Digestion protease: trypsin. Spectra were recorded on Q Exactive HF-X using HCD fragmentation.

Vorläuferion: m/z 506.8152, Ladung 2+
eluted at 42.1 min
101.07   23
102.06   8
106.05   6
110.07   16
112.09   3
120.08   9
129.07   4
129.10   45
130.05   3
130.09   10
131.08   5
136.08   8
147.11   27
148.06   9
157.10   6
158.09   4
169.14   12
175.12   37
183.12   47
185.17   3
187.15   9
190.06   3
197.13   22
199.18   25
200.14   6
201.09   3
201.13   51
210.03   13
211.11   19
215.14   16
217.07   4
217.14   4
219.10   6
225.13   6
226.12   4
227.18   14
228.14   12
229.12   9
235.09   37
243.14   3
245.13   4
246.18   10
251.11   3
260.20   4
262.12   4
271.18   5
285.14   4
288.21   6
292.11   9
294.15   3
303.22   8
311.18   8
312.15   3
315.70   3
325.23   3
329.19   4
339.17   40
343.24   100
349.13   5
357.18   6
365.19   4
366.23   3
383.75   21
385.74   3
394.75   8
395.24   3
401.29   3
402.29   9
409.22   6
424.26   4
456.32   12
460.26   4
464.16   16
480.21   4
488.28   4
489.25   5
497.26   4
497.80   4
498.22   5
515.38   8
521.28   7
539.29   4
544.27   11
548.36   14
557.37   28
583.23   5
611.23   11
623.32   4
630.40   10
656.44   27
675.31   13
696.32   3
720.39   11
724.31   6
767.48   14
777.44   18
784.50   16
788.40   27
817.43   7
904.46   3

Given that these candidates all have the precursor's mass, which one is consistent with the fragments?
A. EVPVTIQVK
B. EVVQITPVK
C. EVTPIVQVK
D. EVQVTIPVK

D - EVQVTIPVK. Looking at matched b and y ions, we get 4 for A, 6 for B, 4 for C and 9 for D.

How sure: very high
Interpreted peaks:
y1: 147.11
y2: 246.18
y3: 343.24
y4: 456.32
y5: 557.37
y6: 656.44
y7: 784.50
b2: 229.12
b3: 357.18
y1-H2O: 129.10
y1-NH3: 130.09
y3-H2O: 325.23
y7-NH3: 767.48
y7-H2O++: 383.75
b2-H2O: 211.11
b3-H2O: 339.17
b5-H2O: 539.29
a1: 102.06
a2: 201.13
a3: 329.19
imm Q: 101.07